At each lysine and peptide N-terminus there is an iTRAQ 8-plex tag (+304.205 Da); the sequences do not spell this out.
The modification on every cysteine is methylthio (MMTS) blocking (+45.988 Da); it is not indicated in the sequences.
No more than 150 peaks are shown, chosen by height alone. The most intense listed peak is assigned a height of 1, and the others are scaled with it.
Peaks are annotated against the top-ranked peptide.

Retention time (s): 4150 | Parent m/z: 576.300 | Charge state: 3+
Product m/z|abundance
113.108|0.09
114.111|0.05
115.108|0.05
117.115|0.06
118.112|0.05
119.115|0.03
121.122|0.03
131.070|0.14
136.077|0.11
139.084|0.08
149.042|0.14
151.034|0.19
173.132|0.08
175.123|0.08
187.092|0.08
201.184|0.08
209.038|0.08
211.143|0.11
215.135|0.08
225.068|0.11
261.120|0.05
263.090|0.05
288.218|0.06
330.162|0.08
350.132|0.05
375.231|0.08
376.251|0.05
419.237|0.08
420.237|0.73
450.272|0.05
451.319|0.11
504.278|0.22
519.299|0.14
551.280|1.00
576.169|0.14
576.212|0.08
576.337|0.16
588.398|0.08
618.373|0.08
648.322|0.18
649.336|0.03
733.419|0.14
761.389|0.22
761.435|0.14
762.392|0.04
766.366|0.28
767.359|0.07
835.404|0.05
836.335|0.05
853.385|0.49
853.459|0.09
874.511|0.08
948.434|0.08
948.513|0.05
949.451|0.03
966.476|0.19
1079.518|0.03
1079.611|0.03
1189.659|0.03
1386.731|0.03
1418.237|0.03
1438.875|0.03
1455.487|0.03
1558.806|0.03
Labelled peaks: 113.108 is tag reporter, 114.111 is tag reporter, 115.108 is tag reporter, 117.115 is tag reporter, 118.112 is tag reporter, 119.115 is tag reporter, 121.122 is tag reporter, 211.143 is internal PL, 263.090 is internal CL, 375.231 is y3, 420.237 is b1, 504.278 is y4, 551.280 is b2, 648.322 is b3, 766.366 is y6, 853.385 is y7, 874.511 is b5, 949.451 is y8-NH3, 966.476 is y8
Likeliest peptide: DMPLLSCLESLR
Estimated confidence: 0.99
Monoisotopic mass: 1725.8770 Da | Intensity explained: 51% | Bond coverage: 8 of 11 | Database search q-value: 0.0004 | Measured neutral mass: 1725.878 Da

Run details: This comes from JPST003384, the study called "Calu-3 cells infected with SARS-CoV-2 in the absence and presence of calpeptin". organism=Homo sapiens. Sample conditions: strain: Calu-3; material: cells. Proteins were subjected to digestion with trypsin. Acquisition was done on TripleTOF 5600.